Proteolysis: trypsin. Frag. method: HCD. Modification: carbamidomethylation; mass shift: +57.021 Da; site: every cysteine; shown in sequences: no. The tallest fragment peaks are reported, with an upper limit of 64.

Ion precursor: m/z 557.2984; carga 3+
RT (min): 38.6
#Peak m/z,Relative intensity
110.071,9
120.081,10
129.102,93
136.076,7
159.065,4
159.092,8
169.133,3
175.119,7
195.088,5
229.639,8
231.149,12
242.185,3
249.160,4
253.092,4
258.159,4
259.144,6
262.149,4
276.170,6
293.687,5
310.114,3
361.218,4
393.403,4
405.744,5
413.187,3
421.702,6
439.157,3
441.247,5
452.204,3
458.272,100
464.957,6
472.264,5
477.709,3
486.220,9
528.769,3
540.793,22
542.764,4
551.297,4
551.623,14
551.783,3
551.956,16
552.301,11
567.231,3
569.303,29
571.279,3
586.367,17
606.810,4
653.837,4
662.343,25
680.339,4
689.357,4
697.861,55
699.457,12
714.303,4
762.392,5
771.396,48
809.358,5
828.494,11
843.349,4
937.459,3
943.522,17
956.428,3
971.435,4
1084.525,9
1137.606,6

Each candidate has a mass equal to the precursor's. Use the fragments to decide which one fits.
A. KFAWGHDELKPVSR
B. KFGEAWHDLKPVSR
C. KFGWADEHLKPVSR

Which one? A, KFAWGHDELKPVSR. How many b and y ions match? 24 for A, 18 for B and 17 for C.

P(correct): 99%
Fragment assignments:
110.071  imm H
120.081  imm F
159.092  imm W
175.119  y1
195.088  internal-GH
229.639  y4^2+
242.185  internal-LK
253.092  internal-HD
258.159  b2-H2O
259.144  b2-NH3
262.149  y2
276.170  b2
293.687  y5^2+
310.114  internal-GHD
361.218  y3
405.744  y7-H2O^2+
413.187  b7-NH3^2+
421.702  b7^2+
439.157  internal-GHDE
441.247  y4-NH3
452.204  internal-AWGH
458.272  y4
472.264  y8^2+
477.709  b8-NH3^2+
486.220  b8^2+
540.793  y9^2+
542.764  b9^2+
551.297  parent-H2O^3+
551.623  parent-NH3^3+
551.956  parent-NH3^3+ 13C
569.303  y10^2+
586.367  y5
606.810  b10^2+
662.343  y11^2+
697.861  y12^2+
699.457  y6
762.392  y13-H2O^2+
771.396  y13^2+
828.494  y7
943.522  y8
971.435  b8
1084.525  b9
1137.606  y10